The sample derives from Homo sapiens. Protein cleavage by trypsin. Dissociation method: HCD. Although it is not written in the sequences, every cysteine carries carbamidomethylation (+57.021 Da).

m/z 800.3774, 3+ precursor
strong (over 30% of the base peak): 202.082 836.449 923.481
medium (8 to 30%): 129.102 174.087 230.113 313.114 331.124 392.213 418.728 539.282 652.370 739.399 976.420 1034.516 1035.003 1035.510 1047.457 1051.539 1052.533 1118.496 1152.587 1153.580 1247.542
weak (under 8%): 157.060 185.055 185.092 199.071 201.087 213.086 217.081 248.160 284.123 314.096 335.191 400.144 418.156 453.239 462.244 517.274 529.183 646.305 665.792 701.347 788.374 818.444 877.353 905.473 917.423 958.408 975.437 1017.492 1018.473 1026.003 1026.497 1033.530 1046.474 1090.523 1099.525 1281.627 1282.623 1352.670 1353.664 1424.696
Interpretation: NSESESN[+0.9840]KVAAETQSPSLFGSTK
ID confidence: confident
Molecular formula: C99H159N27O42; Calculated mass: 2398.1136 Da; Mass error: -1.3 ppm; Cleavages seen: 17 of 22; Precursor neutral mass: 2398.110 Da; Order taken from the database: N1-S2, E5-K8, T22-K23
Labelled peaks: y_1-H2O at 129.102, a_2 at 174.087, b_2-NH3 at 185.055, internal SP at 185.092, internal SE-H2O at 199.071, internal AE at 201.087, b_2 at 202.082, internal SE at 217.081, internal TQ at 230.113, y_2 at 248.160, b_3-H2O at 313.114, b_3-NH3 at 314.096, b_3 at 331.124, y_3 at 335.191, y_4 at 392.213, b_4-H2O at 400.144, b_4 at 418.156, y_8++ at 418.728, y_9-H2O++ at 453.239, y_9++ at 462.244, b_5-H2O at 529.183, y_5 at 539.282, y_6 at 652.370, b_13-H2O++ at 665.792, y_7 at 739.399, y_8-H2O at 818.444, y_8 at 836.449, b_8 at 877.353, y_9-H2O at 905.473, y_9 at 923.481, b_9-H2O at 958.408, b_9 at 976.420, y_20-H2O++ at 1026.003, y_20-NH3++ at 1026.497, y_10-H2O at 1033.530, y_10-NH3 at 1034.516, y_20++ at 1035.003, y_20++ iso1 at 1035.510, b_10 at 1047.457, y_10 at 1051.539, y_21-H2O++ at 1090.523, y_21++ at 1099.525, b_11 at 1118.496, y_11 at 1152.587, b_12 at 1247.542, y_12 at 1281.627, y_12 iso1 at 1282.623, y_13 at 1352.670, y_13 iso1 at 1353.664